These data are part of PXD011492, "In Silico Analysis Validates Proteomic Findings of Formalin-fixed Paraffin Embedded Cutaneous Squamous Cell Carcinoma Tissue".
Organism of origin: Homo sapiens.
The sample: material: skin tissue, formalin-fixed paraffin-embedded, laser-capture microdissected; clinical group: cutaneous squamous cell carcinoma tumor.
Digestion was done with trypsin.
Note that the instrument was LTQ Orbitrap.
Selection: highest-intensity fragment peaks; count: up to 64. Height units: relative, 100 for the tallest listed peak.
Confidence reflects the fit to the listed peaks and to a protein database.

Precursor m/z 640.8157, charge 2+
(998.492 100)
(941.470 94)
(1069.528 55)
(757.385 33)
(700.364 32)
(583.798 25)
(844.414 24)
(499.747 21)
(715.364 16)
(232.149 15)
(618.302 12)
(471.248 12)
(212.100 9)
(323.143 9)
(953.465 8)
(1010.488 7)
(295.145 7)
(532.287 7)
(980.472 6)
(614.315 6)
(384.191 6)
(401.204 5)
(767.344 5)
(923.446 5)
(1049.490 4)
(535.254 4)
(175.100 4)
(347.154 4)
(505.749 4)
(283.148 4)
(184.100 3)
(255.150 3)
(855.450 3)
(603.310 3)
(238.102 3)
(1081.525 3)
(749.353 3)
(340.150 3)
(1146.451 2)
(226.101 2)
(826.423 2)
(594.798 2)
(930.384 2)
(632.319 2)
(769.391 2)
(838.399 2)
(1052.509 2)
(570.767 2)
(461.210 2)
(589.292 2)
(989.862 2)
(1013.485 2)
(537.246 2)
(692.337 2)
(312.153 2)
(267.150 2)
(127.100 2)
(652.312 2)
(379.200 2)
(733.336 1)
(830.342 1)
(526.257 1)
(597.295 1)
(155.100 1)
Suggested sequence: (cam)-GPAGPSGPAGKDGR
Posterior probability: 65%
Runners-up: something unlisted (35%)
Assigned peaks:
  532.287 y(5)
  603.310 y(6)
  700.364 y(7)
  757.385 y(8)
  379.200 y(8)^2
  844.414 y(9)
  941.470 y(10)
  471.248 y(10)^2
  998.492 y(11)
  499.747 y(11)^2
  1069.528 y(12)
  583.798 y(13)^2
  212.100 b(2)
  749.353 b(9)
  1049.490 b(12)
  826.423 y(9)-H2O
  923.446 y(10)-H2O
  980.472 y(11)-H2O
  1052.509 y(12)-NH3
  526.257 y(12)-H2O^2
  255.150 a(3)